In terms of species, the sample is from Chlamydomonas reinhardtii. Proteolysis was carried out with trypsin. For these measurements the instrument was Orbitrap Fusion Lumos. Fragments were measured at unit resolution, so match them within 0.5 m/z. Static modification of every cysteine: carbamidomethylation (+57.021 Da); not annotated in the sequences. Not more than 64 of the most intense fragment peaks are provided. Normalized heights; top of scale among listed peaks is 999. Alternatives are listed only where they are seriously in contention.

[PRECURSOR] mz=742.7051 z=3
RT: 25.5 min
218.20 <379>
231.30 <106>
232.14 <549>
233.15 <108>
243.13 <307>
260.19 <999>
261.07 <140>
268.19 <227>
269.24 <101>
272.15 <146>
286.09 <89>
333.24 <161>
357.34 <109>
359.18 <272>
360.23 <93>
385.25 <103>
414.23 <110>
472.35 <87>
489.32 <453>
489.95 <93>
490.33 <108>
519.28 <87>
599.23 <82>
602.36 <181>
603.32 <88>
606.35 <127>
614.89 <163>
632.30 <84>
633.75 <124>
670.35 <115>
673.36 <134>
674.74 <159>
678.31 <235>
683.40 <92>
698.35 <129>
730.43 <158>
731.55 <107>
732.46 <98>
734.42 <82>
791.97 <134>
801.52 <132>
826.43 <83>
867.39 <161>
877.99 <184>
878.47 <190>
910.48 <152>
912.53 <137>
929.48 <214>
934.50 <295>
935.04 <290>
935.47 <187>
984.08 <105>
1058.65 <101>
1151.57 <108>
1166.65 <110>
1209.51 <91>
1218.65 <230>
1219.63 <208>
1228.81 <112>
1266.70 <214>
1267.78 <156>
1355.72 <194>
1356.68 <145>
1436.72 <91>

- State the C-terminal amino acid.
  Lysine (K)

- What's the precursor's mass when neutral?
  2225.093 Da. Working: subtract the proton mass 1.00728 from the m/z, then multiply by 3.

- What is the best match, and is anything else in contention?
  1. VCVLGDVKHCEQAGAIGVDAK - 0.99

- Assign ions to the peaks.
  {"218.20": "y2 +AK", "333.24": "y3 +D", "489.32": "y5 +GV", "602.36": "y6 +I", "673.36": "y7 +A", "730.43": "y8 +G", "801.52": "y9 +A", "929.48": "y10 +Q", "1058.65": "y11 +E", "1218.65": "y12 +C", "1355.72": "y13 +H", "678.31": "y13²⁺", "791.97": "y15²⁺ +VK", "877.99": "y17²⁺ +GD", "934.50": "y18²⁺ +L", "984.08": "y19²⁺ +V", "260.19": "b2 +VC", "359.18": "b3 +V", "472.35": "b4 +L", "414.23": "y4-H2O", "912.53": "y10-NH3", "232.14": "a2", "360.23": "b3 isotope", "603.32": "y6 isotope", "1219.63": "y12 isotope", "1356.68": "y13 isotope"}